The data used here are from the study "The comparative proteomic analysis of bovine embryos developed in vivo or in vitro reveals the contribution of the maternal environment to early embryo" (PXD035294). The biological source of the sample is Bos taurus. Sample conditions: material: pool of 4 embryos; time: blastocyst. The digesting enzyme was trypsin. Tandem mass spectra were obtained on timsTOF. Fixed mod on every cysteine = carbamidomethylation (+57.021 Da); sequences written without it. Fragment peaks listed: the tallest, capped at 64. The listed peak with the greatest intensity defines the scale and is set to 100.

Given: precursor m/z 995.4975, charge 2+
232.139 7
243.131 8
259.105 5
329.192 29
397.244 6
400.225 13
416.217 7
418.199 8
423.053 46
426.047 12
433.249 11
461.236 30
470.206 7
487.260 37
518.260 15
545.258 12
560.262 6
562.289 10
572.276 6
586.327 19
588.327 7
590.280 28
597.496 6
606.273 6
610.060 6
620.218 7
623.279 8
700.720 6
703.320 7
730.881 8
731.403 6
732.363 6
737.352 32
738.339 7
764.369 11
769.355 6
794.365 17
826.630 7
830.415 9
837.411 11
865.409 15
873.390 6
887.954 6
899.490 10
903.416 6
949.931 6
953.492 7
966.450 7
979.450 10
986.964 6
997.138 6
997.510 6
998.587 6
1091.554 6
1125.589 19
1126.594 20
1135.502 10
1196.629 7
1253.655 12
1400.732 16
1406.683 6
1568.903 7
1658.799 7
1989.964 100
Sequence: AFLEEFGAEPELAVSAPGR
Probability correct: 0.99
Runners-up: none
PTMs: none; Formula: C90H136N22O29; Theoretical neutral mass: 1988.9844 Da; Error: -2.0 ppm; Explained intensity: 43%; Backbone bonds with an ion: 12 of 18; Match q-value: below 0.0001; Observed mass: 1988.980 Da; Residues whose order the peaks leave open: A1-L3, E9-P10, E11-A13, G18-R19
Interpreted peaks:
232.139 7 y(2)+
243.131 8 ?
259.105 5 ?
329.192 29 y(3)+
397.244 6 ?
400.225 13 y(4)+
416.217 7 ?
418.199 8 ?
423.053 46 ?
426.047 12 ?
433.249 11 ?
461.236 30 b(4)+
470.206 7 ?
487.260 37 y(5)+
518.260 15 ?
545.258 12 ?
560.262 6 ?
562.289 10 a(5)+
572.276 6 b(5)-H2O+
586.327 19 y(6)+
588.327 7 ?
590.280 28 b(5)+
597.496 6 ?
606.273 6 ?
610.060 6 ?
620.218 7 ?
623.279 8 ?
700.720 6 ?
703.320 7 ?
730.881 8 ?
731.403 6 ?
732.363 6 ?
737.352 32 b(6)+
738.339 7 ?
764.369 11 ?
769.355 6 ?
794.365 17 b(7)+
826.630 7 ?
830.415 9 ?
837.411 11 a(8)+
865.409 15 b(8)+
873.390 6 ?
887.954 6 ?
899.490 10 y(9)+
903.416 6 ?
949.931 6 ?
953.492 7 ?
966.450 7 ?
979.450 10 ?
986.964 6 ?
997.138 6 ?
997.510 6 ?
998.587 6 ?
1091.554 6 ?
1125.589 19 y(11)+
1126.594 20 y(11)+ M+1
1135.502 10 ?
1196.629 7 y(12)+
1253.655 12 y(13)+
1400.732 16 y(14)+
1406.683 6 ?
1568.903 7 ?
1658.799 7 y(16)+
1989.964 100 ?